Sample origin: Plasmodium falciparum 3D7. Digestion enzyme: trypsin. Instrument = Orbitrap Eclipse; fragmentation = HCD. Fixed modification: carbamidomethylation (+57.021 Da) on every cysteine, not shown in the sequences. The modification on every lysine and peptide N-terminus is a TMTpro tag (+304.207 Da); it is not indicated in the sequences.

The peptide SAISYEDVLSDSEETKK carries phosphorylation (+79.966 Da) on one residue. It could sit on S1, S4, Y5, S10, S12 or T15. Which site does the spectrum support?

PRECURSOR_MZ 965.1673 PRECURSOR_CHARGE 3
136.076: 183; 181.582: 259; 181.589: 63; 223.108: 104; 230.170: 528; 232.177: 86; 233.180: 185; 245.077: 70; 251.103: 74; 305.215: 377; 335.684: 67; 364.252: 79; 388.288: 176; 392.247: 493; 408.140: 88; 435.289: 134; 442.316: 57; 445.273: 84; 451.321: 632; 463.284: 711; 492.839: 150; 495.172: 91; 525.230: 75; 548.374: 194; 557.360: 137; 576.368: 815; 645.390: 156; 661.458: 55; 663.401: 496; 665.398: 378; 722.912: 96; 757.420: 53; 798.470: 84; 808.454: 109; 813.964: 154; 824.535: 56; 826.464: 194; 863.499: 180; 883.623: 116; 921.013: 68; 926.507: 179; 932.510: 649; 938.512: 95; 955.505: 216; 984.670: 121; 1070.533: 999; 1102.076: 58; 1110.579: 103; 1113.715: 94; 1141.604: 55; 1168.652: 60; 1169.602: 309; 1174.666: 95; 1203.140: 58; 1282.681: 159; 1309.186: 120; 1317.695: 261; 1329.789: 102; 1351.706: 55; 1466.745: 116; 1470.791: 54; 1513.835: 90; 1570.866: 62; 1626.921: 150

On the basis of y(6)^2 at 665.398, y(7)^2 at 722.912 and y(6) at 1329.789, the site that fits is S10, not S12. The ion evidence from b(6) at 955.505, b(7) at 1070.533 and b(8) at 1169.602 matches a modified S10 and not a modification on Y5. The observation of y(3)^2 at 492.839, y(4)^2 at 557.360 and y(6)^2 at 665.398 is consistent with S10 and inconsistent with T15. The modification resides on S10; written in full, SAISYEDVLS(ph)DSEETKK.

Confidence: secure
Assignments:
1070.533  b(7)
576.368  b(3)
463.284  b(2)
932.510  parent-H3PO4^3
451.321  y(1)
663.401  b(4)
392.247  b(1)
665.398  y(6)^2
305.215  whole tag
1169.602  b(8)
955.505  b(6)
826.464  b(5)
548.374  a(3)
136.076  Imm-Y
863.499  y(10)-H3PO4^2
1282.681  b(9)
645.390  b(4)-H2O
813.964  y(9)-H3PO4^2
1626.921  y(9)-H3PO4
492.839  y(3)^2
557.360  y(4)^2
435.289  a(2)
984.670  y(3)
1466.745  b(11)-H3PO4
883.623  y(2)
808.454  b(5)-H2O
223.108  int(SY-CO)
1110.579  y(14)-H3PO4^2
1329.789  y(6)
722.912  y(7)^2
1113.715  y(4)
495.172  int(SYED)
1513.835  y(8)-H3PO4
408.140  int(YED)
798.470  a(5)
445.273  b(2)-H2O
364.252  a(1)
251.103  int(SY)
245.077  int(ED)
921.013  y(11)-H3PO4^2
442.316  y(2)^2
1351.706  b(10)-H3PO4
1141.604  a(8)
757.420  y(8)-H3PO4^2